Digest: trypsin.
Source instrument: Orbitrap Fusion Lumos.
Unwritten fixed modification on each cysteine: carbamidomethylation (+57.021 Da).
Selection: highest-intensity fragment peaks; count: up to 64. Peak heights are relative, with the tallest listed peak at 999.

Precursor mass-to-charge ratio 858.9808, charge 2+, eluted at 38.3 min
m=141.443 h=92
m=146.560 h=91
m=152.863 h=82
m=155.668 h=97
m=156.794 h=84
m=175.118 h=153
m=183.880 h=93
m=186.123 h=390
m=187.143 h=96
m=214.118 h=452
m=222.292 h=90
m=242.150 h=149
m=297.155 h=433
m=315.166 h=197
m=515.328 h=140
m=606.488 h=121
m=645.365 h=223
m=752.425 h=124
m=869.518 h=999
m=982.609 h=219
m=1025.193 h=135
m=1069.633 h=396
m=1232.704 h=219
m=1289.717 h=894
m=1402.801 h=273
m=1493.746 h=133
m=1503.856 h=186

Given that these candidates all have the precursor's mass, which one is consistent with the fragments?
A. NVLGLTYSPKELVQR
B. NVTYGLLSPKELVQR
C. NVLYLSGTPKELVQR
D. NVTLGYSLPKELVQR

D, that is, NVTLGYSLPKELVQR. A count of matched b and y ions gives 6 for A, 9 for B, 6 for C and 13 for D.

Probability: 0.99
Annotated peaks:
y1: 175.12
y4: 515.33
y7: 869.52
y8: 982.61
y9: 1069.63
y10: 1232.70
y11: 1289.72
y11 2+: 645.37
y12: 1402.80
y13: 1503.86
y13 2+: 752.43
b2: 214.12
b3: 315.17
b3-H2O: 297.16
a2: 186.12